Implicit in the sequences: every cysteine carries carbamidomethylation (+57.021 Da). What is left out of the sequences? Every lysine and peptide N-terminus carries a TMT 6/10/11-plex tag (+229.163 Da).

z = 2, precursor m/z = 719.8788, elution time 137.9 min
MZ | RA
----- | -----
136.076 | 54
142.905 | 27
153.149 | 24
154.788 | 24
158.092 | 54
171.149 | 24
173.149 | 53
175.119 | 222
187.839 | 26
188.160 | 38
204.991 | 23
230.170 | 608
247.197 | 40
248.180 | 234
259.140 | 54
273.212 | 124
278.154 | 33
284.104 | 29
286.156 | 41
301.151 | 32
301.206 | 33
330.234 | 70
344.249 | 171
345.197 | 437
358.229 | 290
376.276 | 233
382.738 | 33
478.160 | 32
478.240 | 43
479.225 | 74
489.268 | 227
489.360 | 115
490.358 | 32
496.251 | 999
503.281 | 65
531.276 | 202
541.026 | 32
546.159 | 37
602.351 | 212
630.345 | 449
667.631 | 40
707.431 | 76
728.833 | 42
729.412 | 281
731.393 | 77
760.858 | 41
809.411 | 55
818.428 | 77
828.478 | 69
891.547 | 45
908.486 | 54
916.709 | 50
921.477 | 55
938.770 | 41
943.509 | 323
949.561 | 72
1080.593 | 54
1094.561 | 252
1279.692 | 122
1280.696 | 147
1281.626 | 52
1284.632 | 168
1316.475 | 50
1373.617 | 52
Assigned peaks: 175.12: y1 +R, 496.25: y4 +YGT, 809.41: y7 +VVD, 908.49: y8 +V, 1094.56: y9 +W, 345.20: b1 +D, 531.28: b2 +W, 630.35: b3 +V, 729.41: b4 +V, 828.48: b5 +V, 943.51: b6 +D, 158.09: y1-NH3, 259.14: y2-NH3, 478.24: y4-H2O, 479.23: y4-NH3, 503.28: a2, 602.35: a3, 286.16: internal-WV, 136.08: imm Y, 230.17: whole tag
Candidate: DWVVVDYGTR, near certain
Chemical formula: C63[13C]4H100N15[15N]O19
Theoretical neutral mass: 1437.7455 Da
Cleavages seen: 7 of 9
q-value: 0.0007
Source protein: Alpha-mannosidase 2 (MAN2A1, Q16706)
Measured neutral mass: 1437.743 Da

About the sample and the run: The biological material was derived from Homo sapiens. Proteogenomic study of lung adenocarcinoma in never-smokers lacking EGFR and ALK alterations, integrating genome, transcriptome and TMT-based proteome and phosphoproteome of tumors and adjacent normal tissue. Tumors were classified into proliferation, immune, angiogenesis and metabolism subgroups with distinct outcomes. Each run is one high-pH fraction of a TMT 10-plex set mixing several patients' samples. Conditions of this sample: material: lung tissue; clinical group: never-smoker lung adenocarcinoma without EGFR or ALK alteration; extract: tryptic peptides, high-pH reversed-phase fraction, global proteome; fraction: 12. Digestion protease: trypsin. Which instrument and fragmentation? Q Exactive and HCD.